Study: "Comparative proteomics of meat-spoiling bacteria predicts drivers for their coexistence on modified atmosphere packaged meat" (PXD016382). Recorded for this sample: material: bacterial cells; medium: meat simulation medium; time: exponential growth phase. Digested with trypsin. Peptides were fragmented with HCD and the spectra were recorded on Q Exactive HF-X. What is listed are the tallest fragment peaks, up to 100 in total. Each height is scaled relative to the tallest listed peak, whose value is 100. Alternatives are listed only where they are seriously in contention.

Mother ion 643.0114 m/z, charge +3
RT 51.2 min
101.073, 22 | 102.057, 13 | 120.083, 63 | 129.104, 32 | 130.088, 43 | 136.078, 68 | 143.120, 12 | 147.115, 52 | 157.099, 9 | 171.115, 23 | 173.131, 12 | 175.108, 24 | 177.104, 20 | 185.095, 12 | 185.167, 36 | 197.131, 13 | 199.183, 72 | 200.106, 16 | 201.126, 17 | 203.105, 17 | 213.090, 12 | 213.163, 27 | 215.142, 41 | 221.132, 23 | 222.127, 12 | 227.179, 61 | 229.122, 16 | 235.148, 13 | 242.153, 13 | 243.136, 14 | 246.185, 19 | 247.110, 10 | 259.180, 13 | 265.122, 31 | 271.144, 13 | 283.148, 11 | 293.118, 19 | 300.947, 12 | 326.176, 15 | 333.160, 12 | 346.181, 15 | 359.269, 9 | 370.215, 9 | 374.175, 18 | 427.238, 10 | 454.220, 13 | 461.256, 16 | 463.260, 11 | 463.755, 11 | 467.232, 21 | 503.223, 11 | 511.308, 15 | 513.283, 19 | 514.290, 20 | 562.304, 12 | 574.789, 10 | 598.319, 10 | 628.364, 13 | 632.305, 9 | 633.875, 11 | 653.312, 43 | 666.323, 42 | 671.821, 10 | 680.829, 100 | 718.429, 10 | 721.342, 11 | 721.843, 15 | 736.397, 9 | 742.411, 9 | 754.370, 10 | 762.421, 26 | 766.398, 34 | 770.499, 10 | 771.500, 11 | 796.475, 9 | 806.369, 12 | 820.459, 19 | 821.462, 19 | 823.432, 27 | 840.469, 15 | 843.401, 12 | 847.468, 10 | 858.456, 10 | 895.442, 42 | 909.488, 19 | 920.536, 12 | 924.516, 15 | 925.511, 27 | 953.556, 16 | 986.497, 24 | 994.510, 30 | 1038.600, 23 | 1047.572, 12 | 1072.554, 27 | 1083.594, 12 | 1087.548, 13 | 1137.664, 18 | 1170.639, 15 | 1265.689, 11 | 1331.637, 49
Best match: ILVAAQPDYLNMHWQK, 90%
Formula: C89H135N23O23S
Share of listed intensity explained: 26%
Backbone bonds with an ion: 6 of 15
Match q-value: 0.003
Source protein: HAD family hydrolase (CKN69_08645, A0A7Z8CY30)
Protein's organism: Carnobacterium divergens
Neutral mass: 1926.012 Da
Fragment matches:
101.073	immonium Q
129.104	y1-H2O+
130.088	y1-NH3+
136.078	immonium Y
147.115	y1+
199.183	a2+
227.179	b2+
242.153	internal-VAA
271.144	internal-AAQ
370.215	internal-VAAQ
461.256	y3+
598.319	y4+
666.323	y10++
721.342	y11-H2O++
721.843	y11-NH3++
843.401	y6+
1331.637	y10+
Likely co-fragmented peptide: FRVPQNTTYSFDDLVK, charge 3, m/z 644.01; its peaks: y2+ 246.185, y3+ 359.269, b5+ 628.364, y6+ 736.397, b6+ 742.411, y7+ 823.432, y8+ 986.497, y9+ 1087.548